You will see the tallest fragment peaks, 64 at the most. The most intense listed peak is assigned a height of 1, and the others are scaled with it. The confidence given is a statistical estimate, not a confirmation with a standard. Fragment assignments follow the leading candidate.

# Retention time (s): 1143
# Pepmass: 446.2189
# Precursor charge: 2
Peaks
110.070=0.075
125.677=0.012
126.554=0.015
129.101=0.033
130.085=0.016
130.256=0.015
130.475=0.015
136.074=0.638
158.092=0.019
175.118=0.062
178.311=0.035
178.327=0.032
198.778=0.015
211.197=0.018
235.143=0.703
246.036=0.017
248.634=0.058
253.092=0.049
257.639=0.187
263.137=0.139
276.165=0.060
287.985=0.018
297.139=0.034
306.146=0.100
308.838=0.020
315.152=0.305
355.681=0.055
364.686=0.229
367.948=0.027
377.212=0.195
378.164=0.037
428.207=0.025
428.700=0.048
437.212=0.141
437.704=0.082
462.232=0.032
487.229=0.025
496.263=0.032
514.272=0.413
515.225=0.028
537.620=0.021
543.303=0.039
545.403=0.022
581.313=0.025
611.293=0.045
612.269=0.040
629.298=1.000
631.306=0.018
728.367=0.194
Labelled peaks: 175.12 y1, 276.17 y2, 377.21 y3, 514.27 y4, 257.64 y4++, 629.30 y5, 315.15 y5++, 728.37 y6, 364.69 y6++, 263.14 b2, 378.16 b3, 515.23 b4, 158.09 y1-NH3, 496.26 y4-H2O, 248.63 y4-H2O++, 611.29 y5-H2O, 612.27 y5-NH3, 306.15 y5-H2O++, 355.68 y6-H2O++, 235.14 a2, 487.23 a4, 437.21 prec-H2O++, 437.70 prec-NH3++, 253.09 int. DH, 110.07 imm(H), 136.07 imm(Y)
Best match: YVDHTTR
Confidence: secure
Calculated monoisotopic mass: 890.4246 Da | Precursor mass error: -1.5 ppm | Intensity explained: 90% | Backbone bonds with an ion: 6 of 6 | Measured neutral mass: 890.423 Da | Order not shown by the fragments: none

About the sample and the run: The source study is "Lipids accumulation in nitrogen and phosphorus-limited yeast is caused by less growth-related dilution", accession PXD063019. Species in the dataset: Yarrowia lipolytica and Rhodotorula toruloides. Conditions of this sample: strain: IFO0880; material: cells; method: label-free data-dependent acquisition, Orbitrap Fusion Lumos. Enzyme: trypsin. Fragmentation | HCD.